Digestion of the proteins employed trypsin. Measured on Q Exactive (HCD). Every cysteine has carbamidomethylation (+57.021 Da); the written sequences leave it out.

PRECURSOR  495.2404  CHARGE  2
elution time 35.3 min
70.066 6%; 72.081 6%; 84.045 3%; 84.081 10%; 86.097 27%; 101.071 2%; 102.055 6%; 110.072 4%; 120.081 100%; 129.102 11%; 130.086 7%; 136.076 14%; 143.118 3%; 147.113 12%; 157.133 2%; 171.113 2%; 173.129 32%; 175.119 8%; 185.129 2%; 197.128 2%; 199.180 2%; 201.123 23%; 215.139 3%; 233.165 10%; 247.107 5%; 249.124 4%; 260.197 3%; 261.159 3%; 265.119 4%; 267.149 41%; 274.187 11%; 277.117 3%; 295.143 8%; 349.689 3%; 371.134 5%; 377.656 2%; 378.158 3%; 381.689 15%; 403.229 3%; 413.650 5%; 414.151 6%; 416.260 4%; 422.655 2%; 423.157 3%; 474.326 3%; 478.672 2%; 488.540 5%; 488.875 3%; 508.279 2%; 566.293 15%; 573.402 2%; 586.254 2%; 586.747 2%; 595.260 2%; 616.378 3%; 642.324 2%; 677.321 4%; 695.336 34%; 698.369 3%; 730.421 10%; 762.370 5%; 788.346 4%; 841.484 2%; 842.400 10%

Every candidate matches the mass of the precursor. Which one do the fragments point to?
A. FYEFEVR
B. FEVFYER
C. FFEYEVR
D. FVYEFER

C, sequence FFEYEVR. Count of matched b and y ions: 4 for A, 3 for B, 7 for C and 2 for D.

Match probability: 0.99
Peak labels: imm(F) 120.081; a2+ 267.149; y5+ 695.336; y4+ 566.293; imm(Y) 136.076; y2+ 274.187; y6+ 842.400; b2+ 295.143; y1+ 175.119; imm(E) 102.055; imm(V) 72.081; internal FE-CO 249.124; y5-H2O+ 677.321; y3+ 403.229; imm(E-H2O) 84.045; internal FE 277.117